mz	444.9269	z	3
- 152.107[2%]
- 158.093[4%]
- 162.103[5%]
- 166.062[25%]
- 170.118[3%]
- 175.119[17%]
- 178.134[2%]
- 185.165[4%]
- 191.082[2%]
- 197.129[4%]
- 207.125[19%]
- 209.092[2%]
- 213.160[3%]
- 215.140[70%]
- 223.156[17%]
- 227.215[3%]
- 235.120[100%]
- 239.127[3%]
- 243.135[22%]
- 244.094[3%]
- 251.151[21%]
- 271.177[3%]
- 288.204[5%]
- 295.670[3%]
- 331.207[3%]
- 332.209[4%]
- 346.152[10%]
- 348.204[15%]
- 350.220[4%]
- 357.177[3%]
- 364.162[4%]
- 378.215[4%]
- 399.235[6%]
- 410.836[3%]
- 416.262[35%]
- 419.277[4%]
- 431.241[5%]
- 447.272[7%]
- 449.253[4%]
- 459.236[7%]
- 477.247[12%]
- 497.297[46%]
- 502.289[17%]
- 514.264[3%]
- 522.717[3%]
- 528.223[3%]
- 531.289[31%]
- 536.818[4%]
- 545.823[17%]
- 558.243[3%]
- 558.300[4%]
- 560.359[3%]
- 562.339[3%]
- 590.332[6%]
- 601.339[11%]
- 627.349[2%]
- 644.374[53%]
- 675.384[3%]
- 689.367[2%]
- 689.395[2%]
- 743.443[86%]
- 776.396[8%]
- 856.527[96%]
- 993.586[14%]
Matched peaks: y1 +R 175.119 | y2 +L 288.204 | y3 +Q 416.262 | y4 +D 531.289 | y5 +L 644.374 | y6 +V 743.443 | y7 +L 856.527 | y8 +H 993.586 | y8++ 497.297 | y9++ +P 545.823 | b2 +LE 243.135 | b4 +PH 477.247 | b4++ 239.127 | b5 +L 590.332 | b5++ 295.670 | b6 +V 689.395 | y1-NH3 158.093 | y2-NH3 271.177 | y3-NH3 399.235 | y4-NH3 514.264 | y5-NH3 627.349 | y9-H2O++ 536.818 | y10-H2O++ 601.339 | b4-H2O 459.236 | a2 215.140 | a4 449.253 | a5 562.339 | int. LV-CO 185.165 | int. PH-CO 207.125 | int. LV 213.160 | int. HL-CO 223.156 | int. PH 235.120 | int. DQ 244.094 | int. HL 251.151 | int. EPH-H2O 346.152 | int. PHL 348.204 | int. HLV 350.220 | int. LDQ 357.177 | int. EPH 364.162 | int. PHLV 447.272 | int. PHLVL 560.359 | int. PHLVLD 675.384
Candidate sequences:
1) LEPHLVLDQLR (prob. 99%)
PTMs: none | Molecular formula: C60H101N17O17 | Calculated mass: 1331.7561 Da | Mass error: +2.0 ppm | Matched intensity: 87% | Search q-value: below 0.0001 | Source protein: Myosin-10 isoform X1 (myh10, A0A8M3BA62) | Taxon: Danio rerio | Precursor neutral mass: 1331.759 Da

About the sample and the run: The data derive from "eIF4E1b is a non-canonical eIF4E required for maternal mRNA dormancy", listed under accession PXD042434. Source species: Danio rerio. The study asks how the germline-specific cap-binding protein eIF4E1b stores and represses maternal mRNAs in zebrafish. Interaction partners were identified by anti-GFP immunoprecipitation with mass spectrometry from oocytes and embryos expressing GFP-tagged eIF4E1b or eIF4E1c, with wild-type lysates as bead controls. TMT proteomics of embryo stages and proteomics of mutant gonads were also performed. Proteolytic enzyme: trypsin. The data were collected using HCD fragmentation.